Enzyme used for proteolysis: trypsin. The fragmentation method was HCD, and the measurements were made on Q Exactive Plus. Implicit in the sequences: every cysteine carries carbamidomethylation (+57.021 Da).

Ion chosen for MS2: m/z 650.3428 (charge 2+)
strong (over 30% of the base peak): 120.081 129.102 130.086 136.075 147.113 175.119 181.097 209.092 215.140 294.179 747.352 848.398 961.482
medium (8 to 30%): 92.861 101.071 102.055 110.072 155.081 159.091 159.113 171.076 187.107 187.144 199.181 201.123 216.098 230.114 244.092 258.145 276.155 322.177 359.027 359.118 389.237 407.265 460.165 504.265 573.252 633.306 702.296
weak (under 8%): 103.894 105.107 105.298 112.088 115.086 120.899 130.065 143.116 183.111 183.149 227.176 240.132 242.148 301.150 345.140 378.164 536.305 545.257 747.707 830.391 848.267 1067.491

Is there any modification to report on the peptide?
No modifications to list.

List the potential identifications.
1) QPILTNEDLEK (0.99)

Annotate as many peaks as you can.
y1 147.113, y2 276.155, y3 389.237, y4 504.265, y5 633.306, y6 747.352, y7 848.398, y8 961.482, y1-18 129.102, y1-17 130.086, y2-18 258.145, y7-18 830.391, b2-17 209.092, b3-17 322.177, b5-17 536.305, a1 101.071, int(TNE) 345.140, int(NED) 359.118, int(TNED) 460.165, imm. E 102.055

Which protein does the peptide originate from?
Glutamate synthase [NADPH] large chain (LMG27198_20000, A0A9W6LRY4, Methylocystis echinoides), residues 588 to 598.

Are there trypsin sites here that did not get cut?
It has none.

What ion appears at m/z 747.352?
The ion observed at m/z 747.352 is y6. It represents the last 6 residues (NEDLEK), charge 1+.